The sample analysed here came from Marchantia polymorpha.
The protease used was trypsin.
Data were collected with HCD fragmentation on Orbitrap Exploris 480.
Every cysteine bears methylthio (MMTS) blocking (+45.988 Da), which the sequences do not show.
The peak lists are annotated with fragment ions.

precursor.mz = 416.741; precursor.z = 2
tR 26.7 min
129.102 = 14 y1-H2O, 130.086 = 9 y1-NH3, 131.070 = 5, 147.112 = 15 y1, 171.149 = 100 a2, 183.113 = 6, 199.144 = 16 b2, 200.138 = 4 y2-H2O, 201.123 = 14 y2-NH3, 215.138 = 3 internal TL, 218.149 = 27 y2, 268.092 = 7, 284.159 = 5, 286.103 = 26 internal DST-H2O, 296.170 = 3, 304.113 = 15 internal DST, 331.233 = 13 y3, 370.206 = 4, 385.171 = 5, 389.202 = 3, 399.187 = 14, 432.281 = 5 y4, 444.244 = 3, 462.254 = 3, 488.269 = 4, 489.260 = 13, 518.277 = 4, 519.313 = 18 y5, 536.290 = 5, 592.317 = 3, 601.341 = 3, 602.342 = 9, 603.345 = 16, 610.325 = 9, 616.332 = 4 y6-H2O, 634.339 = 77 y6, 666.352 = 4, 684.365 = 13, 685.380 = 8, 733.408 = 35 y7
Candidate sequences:
1. VVDSTLAK: almost certain, 99%
Mods: none
Calculated monoisotopic mass: 831.4702 Da
Matched intensity: 72%
Bond coverage: 7 of 7
Protein: Ribosome biogenesis protein BOP1 homolog (AXG93_1658s1000, A0A176WMT8)
Location: 137-144
Stretches of unproven order: none